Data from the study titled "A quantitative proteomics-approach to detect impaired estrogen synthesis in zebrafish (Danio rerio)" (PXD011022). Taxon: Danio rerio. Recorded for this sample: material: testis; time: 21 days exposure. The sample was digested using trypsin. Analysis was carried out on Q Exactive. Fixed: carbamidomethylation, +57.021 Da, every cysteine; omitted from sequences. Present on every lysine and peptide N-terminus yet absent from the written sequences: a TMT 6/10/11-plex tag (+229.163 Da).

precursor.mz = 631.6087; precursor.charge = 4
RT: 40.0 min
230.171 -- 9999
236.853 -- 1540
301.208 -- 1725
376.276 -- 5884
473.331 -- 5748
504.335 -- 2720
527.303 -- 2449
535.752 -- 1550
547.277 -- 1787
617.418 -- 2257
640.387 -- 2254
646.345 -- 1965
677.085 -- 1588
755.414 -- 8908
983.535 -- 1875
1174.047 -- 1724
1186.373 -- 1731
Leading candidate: APELDIEAPEGNIKDPK
P(correct): 0.90
Other possibilities: none in contention
PTMs: only the fixed ones
Molecular formula: C104[13C]12H190N23[15N]3O35
Calculated mass: 2522.4201 Da
Precursor mass error: -5.7 ppm
Matched intensity: 66%
Protein: AHNAK nucleoprotein (ahnak, F1QZ50)
Observed mass: 2522.406 Da
Fragment assignments:
whole tag	230.171
b5	755.414
y1	376.276
y2	473.331
b3	527.303
b4	640.387
b1	301.208